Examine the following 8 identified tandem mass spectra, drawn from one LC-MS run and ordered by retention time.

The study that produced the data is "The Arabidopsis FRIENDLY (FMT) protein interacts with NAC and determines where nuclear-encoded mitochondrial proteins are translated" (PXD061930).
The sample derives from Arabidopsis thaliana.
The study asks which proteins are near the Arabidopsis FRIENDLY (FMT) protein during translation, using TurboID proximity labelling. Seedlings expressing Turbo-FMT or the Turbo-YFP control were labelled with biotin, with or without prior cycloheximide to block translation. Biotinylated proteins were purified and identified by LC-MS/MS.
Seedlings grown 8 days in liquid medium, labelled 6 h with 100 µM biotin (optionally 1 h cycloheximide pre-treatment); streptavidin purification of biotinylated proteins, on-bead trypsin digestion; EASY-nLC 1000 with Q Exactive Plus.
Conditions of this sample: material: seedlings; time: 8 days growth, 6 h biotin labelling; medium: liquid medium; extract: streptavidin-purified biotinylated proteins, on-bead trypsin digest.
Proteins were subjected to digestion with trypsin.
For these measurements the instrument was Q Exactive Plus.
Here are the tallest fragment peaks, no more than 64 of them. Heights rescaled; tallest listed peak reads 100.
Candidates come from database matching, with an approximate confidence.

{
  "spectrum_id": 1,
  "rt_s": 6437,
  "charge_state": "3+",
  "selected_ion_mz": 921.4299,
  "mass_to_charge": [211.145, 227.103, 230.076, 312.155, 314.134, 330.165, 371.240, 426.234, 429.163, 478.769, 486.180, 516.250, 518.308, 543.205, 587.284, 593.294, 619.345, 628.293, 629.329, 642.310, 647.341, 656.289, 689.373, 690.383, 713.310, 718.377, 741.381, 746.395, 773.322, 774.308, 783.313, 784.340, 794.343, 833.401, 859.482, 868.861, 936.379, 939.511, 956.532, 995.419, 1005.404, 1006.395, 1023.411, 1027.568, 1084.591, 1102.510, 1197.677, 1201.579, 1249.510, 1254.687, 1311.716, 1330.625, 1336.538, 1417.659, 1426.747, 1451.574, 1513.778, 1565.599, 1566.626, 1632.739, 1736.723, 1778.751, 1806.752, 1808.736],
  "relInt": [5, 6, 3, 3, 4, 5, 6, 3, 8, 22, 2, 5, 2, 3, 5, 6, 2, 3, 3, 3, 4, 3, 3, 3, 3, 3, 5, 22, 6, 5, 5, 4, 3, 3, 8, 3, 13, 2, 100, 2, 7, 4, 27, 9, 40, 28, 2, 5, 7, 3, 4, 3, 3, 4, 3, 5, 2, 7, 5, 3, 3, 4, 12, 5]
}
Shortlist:
#1 NDSGRNEYSPESDGGLGAPLGGNFPVR (99%)
Mods: none
Calculated monoisotopic mass: 2761.2692 Da
Assigned peaks: 371.240 is y3 | 518.308 is y4 | 689.373 is y6 | 746.395 is y7 | 859.482 is y8 | 956.532 is y9 | 478.769 is y9^2 | 1027.568 is y10 | 1084.591 is y11 | 1197.677 is y12 | 1254.687 is y13 | 1311.716 is y14 | 1426.747 is y15 | 1513.778 is y16 | 230.076 is b2 | 773.322 is b7 | 936.379 is b8 | 1023.411 is b9 | 1249.510 is b11 | 1336.538 is b12 | 1451.574 is b13 | 1565.599 is b15 | 783.313 is b15^2 | 1806.752 is b18 | 939.511 is y9-17 | 1005.404 is b9-18 | 1006.395 is b9-17 | 774.308 is b15-18^2 | 995.419 is a9 | 1778.751 is a18 | 211.145 is internal PL | 227.103 is internal PE | 314.134 is internal SPE | 429.163 is internal PESD | 486.180 is internal PESDG | 543.205 is internal PESDGG

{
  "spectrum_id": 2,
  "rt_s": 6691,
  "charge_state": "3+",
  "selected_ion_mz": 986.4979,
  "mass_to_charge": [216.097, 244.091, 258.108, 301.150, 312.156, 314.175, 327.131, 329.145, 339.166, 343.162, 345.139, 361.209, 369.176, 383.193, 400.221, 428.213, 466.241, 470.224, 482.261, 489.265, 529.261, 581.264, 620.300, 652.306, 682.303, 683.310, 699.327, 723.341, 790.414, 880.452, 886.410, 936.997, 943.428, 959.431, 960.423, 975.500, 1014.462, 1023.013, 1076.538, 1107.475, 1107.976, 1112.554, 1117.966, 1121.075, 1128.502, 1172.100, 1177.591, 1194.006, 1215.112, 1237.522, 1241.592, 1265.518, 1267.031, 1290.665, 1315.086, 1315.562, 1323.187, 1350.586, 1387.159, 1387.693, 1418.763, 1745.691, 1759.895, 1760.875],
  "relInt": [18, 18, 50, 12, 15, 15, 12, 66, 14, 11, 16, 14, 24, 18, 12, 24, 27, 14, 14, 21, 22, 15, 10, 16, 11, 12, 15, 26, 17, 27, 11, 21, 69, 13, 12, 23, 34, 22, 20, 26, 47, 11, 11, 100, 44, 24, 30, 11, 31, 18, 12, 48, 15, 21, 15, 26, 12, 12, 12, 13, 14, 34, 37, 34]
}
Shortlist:
#1 ALENTSTPVGDLPEDKLTTGQGLMQVDK (99%)
Mods: none
Calculated monoisotopic mass: 2956.4699 Da
Assigned peaks: 361.209 is y3 | 489.265 is y4 | 620.300 is y5 | 790.414 is y7 | 975.500 is y9 | 1076.538 is y10 | 1177.591 is y11 | 1290.665 is y12 | 1418.763 is y13 | 1759.895 is y16 | 880.452 is y16^2 | 936.997 is y17^2 | 1023.013 is y19^2 | 1121.075 is y21^2 | 1215.112 is y23^2 | 1387.159 is y26^2 | 314.175 is b3 | 428.213 is b4 | 529.261 is b5 | 1112.554 is y21-17^2 | 699.327 is b7-18 | 400.221 is a4 | 327.131 is internal ENT-18 | 343.162 is internal QVD | 345.139 is internal ENT | 369.176 is internal PVGD | 383.193 is internal GDLP | 470.224 is internal PEDK | 482.261 is internal PVGDL

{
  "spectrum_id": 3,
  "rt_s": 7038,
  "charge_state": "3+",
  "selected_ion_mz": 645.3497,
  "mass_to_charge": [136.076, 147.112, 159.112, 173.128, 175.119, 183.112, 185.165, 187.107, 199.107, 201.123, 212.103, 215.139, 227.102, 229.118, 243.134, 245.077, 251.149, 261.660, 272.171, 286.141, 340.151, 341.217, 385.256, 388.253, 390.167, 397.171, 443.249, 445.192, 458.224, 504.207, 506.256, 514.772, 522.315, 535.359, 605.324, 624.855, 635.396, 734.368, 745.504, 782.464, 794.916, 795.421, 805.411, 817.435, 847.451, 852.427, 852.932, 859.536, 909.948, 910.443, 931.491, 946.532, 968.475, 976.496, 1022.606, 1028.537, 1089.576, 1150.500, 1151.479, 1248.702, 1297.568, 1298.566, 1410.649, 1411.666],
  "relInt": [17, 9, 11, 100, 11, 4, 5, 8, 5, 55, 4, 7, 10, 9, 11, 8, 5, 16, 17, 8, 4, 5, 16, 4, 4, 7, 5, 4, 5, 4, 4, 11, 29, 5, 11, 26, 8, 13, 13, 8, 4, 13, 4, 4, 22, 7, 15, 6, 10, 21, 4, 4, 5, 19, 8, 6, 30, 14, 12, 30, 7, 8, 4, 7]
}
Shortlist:
#1 SLEDLGAPEYNPIFLKK (99%)
Mods: none
Calculated monoisotopic mass: 1933.0197 Da
Assigned peaks: 147.112 is y1 | 535.359 is y4 | 745.504 is y6 | 859.536 is y7 | 1022.606 is y8 | 1248.702 is y10 | 624.855 is y10^2 | 201.123 is b2 | 445.192 is b4 | 183.112 is b2-18 | 173.128 is a2 | 286.141 is internal DLG | 390.167 is internal PEY | 504.207 is internal PEYN | 136.076 is imm. Y
Looks chimeric with: IDDGTREYAEFLHLPR/3 at m/z 644.65, with 175.119 is y1 | 229.118 is b2 | 272.171 is y2 | 385.256 is y3 | 522.315 is y4 | 635.396 is y5 | 782.464 is y6 | 1150.500 is b10 | 1297.568 is b11 | 1410.649 is b12

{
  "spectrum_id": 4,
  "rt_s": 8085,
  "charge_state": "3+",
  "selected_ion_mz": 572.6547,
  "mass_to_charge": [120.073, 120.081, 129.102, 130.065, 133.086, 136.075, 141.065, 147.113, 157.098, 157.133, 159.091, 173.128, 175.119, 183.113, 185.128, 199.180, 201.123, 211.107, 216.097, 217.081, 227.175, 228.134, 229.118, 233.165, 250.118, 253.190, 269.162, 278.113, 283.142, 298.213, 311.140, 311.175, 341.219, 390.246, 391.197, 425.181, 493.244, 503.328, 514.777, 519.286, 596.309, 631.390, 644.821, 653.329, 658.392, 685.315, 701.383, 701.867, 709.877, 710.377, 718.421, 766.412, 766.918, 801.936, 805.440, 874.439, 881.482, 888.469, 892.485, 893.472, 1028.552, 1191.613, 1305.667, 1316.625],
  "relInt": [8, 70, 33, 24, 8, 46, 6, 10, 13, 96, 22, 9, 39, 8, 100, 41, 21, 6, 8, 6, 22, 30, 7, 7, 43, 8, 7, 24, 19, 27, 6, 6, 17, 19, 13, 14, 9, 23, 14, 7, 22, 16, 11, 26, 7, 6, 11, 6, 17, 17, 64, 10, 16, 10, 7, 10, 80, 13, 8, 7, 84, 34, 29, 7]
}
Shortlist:
#1 LALLNYFYSQISKR (99%)
Mods: none
Calculated monoisotopic mass: 1714.9406 Da
Assigned peaks: 175.119 is y1 | 390.246 is y3 | 503.328 is y4 | 631.390 is y5 | 718.421 is y6 | 881.482 is y7 | 1028.552 is y8 | 514.777 is y8^2 | 1191.613 is y9 | 596.309 is y9^2 | 1305.667 is y10 | 653.329 is y10^2 | 709.877 is y11^2 | 766.412 is y12^2 | 801.936 is y13^2 | 185.128 is b2 | 298.213 is b3 | 644.821 is y10-17^2 | 157.133 is a2 | 173.128 is internal IS-28 | 183.113 is internal IS-18 | 199.180 is internal LL-28 | 201.123 is internal IS | 216.097 is internal SQ | 227.175 is internal LL | 228.134 is internal LN | 250.118 is internal NY-28 | 278.113 is internal NY | 283.142 is internal YF-28 | 311.140 is internal YF | 341.219 is internal LLN | 391.197 is internal LNY | 425.181 is internal NYF | 120.081 is imm. F | 136.075 is imm. Y | 710.377 is y11^2 isotope | 766.918 is y12^2 isotope

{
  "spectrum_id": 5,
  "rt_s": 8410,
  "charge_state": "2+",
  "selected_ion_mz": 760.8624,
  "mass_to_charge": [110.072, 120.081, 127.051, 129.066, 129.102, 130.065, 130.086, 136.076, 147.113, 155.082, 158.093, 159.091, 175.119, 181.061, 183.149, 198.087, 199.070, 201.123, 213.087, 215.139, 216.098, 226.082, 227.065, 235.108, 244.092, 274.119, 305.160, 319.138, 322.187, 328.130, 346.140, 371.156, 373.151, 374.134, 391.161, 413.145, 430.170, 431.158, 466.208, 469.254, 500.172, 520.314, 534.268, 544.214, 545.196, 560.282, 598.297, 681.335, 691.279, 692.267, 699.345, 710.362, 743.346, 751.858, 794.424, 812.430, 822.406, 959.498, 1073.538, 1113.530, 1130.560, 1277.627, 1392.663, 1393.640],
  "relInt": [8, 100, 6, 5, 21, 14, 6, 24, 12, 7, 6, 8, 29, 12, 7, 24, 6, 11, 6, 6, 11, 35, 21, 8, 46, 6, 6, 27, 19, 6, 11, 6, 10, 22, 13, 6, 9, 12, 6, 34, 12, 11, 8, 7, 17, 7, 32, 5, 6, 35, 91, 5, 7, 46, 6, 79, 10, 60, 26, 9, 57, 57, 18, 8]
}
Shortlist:
#1 QDFGNFLTEFFR (99%)
Mods: none
Calculated monoisotopic mass: 1519.7096 Da
Assigned peaks: 175.119 is y1 | 322.187 is y2 | 469.254 is y3 | 598.297 is y4 | 699.345 is y5 | 812.430 is y6 | 959.498 is y7 | 1073.538 is y8 | 1130.560 is y9 | 1277.627 is y10 | 1392.663 is y11 | 244.092 is b2 | 391.161 is b3 | 158.093 is y1-17 | 305.160 is y2-17 | 681.335 is y5-18 | 794.424 is y6-18 | 1113.530 is y9-17 | 226.082 is b2-18 | 227.065 is b2-17 | 373.151 is b3-18 | 374.134 is b3-17 | 430.170 is b4-18 | 431.158 is b4-17 | 544.214 is b5-18 | 545.196 is b5-17 | 691.279 is b6-18 | 692.267 is b6-17 | 216.098 is a2 | 751.858 is parent-18^2 | 215.139 is internal LT | 319.138 is internal FGN | 466.208 is internal FGNF | 120.081 is imm. F

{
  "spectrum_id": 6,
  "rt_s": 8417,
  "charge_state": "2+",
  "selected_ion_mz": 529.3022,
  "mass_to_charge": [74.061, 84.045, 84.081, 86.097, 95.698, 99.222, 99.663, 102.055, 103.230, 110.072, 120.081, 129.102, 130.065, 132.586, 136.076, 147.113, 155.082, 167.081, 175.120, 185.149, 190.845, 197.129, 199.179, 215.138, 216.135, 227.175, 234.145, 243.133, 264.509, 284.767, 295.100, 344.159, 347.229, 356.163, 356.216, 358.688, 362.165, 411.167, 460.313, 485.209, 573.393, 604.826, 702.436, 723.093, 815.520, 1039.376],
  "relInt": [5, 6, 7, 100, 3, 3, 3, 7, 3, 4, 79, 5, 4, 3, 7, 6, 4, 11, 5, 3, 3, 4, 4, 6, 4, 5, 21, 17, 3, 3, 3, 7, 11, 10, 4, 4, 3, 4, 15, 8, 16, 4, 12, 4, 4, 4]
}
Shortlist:
#1 [-17.0265]-QMLELLLSK (99%)
Mods: cyclisation to pyroglutamate on the N-terminus
Calculated monoisotopic mass: 1056.5889 Da
Assigned peaks: 147.113 is y1 | 234.145 is y2 | 347.229 is y3 | 460.313 is y4 | 573.393 is y5 | 702.436 is y6 | 815.520 is y7 | 356.163 is b3 | 485.209 is b4 | 129.102 is y1-18 | 216.135 is y2-18 | 84.045 is a1 | 199.179 is internal LL-28 | 215.138 is internal LE-28 | 227.175 is internal LL | 243.133 is internal LE | 356.216 is internal LEL | 84.081 is imm. K-17 | 86.097 is imm. L/I | 102.055 is imm. E

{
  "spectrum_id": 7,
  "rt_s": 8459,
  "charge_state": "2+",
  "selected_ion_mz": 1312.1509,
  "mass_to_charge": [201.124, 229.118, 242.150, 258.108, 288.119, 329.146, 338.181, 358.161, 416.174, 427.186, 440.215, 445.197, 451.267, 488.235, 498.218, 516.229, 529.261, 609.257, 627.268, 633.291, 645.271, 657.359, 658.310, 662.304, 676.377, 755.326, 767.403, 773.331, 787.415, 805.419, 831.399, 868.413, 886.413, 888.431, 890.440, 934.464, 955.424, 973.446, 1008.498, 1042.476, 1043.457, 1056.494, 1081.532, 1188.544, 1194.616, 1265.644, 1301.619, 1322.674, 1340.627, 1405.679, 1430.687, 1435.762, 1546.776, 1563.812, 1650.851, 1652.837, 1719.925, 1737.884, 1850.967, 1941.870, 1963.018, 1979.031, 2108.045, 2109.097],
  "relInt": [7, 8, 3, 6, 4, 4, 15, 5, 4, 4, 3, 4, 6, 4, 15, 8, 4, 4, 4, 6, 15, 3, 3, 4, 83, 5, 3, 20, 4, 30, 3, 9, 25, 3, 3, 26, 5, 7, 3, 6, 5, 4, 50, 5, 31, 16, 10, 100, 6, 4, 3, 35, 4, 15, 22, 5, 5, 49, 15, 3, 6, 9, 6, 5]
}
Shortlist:
#1 DLESAEQLSSQIGALFEEPQIYR (99%)
Mods: none
Calculated monoisotopic mass: 2622.2813 Da
Assigned peaks: 338.181 is y2 | 451.267 is y3 | 676.377 is y5 | 805.419 is y6 | 934.464 is y7 | 1081.532 is y8 | 1194.616 is y9 | 1265.644 is y10 | 1322.674 is y11 | 1435.762 is y12 | 1563.812 is y13 | 1650.851 is y14 | 1737.884 is y15 | 1850.967 is y16 | 1979.031 is y17 | 2108.045 is y18 | 229.118 is b2 | 358.161 is b3 | 445.197 is b4 | 516.229 is b5 | 645.271 is b6 | 773.331 is b7 | 886.413 is b8 | 973.446 is b9 | 1188.544 is b11 | 1301.619 is b12 | 787.415 is y6-18 | 1546.776 is y13-17 | 427.186 is b4-18 | 498.218 is b5-18 | 627.268 is b6-18 | 755.326 is b7-18 | 868.413 is b8-18 | 1042.476 is b10-18 | 1043.457 is b10-17 | 1340.627 is b13-18 | 201.124 is a2 | 488.235 is a5 | 242.150 is internal QL | 258.108 is internal EQ | 288.119 is internal ESA | 329.146 is internal AEQ | 416.174 is internal SAEQ

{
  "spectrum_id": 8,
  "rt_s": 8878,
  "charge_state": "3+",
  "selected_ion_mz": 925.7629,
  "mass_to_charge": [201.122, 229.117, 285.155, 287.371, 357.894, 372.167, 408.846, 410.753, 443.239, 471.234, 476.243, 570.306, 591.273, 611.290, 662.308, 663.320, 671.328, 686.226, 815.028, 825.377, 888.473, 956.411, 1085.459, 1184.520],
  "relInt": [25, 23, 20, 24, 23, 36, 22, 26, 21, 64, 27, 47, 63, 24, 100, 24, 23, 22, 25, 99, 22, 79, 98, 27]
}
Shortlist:
#1 GGAWVVVDSQINSDYVEMYADETAR (90%)
Mods: none
Calculated monoisotopic mass: 2774.2494 Da
Assigned peaks: 476.243 is y4 | 591.273 is y5 | 662.308 is y6 | 825.377 is y7 | 956.411 is y8 | 1085.459 is y9 | 1184.520 is y10 | 372.167 is b4 | 471.234 is b5 | 570.306 is b6 | 443.239 is a5 | 201.122 is internal VE-28 | 229.117 is internal VE